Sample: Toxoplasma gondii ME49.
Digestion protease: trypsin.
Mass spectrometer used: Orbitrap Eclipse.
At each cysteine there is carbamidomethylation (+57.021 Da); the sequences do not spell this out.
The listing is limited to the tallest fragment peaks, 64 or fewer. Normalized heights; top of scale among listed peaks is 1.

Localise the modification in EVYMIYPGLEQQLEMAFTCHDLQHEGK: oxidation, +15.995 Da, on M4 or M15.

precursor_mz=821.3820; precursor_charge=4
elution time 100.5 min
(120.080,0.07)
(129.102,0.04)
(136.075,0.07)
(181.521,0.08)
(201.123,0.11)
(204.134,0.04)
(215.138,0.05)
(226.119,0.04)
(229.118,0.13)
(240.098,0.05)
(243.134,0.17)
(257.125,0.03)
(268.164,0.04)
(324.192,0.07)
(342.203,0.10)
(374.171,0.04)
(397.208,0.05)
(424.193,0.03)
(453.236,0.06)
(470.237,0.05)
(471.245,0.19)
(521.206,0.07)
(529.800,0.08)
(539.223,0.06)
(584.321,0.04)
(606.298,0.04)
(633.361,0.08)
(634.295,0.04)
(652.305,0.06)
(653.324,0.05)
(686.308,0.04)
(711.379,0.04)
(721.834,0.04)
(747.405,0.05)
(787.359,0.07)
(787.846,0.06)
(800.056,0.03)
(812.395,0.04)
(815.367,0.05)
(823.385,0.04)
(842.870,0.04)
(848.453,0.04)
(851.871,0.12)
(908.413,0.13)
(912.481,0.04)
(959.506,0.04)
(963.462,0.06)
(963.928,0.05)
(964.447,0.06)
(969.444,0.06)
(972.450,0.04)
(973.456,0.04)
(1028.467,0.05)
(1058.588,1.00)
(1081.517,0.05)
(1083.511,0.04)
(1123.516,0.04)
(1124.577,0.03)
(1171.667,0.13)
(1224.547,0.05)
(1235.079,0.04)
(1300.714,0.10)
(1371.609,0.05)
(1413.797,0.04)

Site assignment: M4 (EVYM(ox)IYPGLEQQLEMAFTCHDLQHEGK). Supporting ion data: y13(2+) at 787.359, y14(2+) at 851.871 and y15(2+) at 908.413. Fit: M4, not M15.

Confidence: 0.99
Interpreted peaks:
- y15(2+), 908.413
- b2, 229.118
- y14(2+), 851.871
- a2, 201.123
- b4-H2O, 521.206
- immonium Y, 136.075
- y13(2+), 787.359
- immonium F, 120.080
- y8, 963.462
- b5, 652.305
- y24(3+), 964.447
- b8, 969.444
- b4, 539.223
- y11, 1371.609
- y16-NH3(2+), 963.928
- internal PGLEQQ, 653.324
- b6, 815.367
- internal PGLE, 397.208
- y10, 1224.547
- y4, 470.237
- y9, 1123.516
- y6, 711.379
- y12(2+), 721.834
- internal PGL, 268.164
- b3-H2O, 374.171
- y11(2+), 686.308
- b5-H2O, 634.295
- y14-H2O(2+), 842.870
- y16(2+), 972.450
- y2, 204.134
- y1-H2O, 129.102
- y21(3+), 823.385
- internal YM(ox)I, 424.193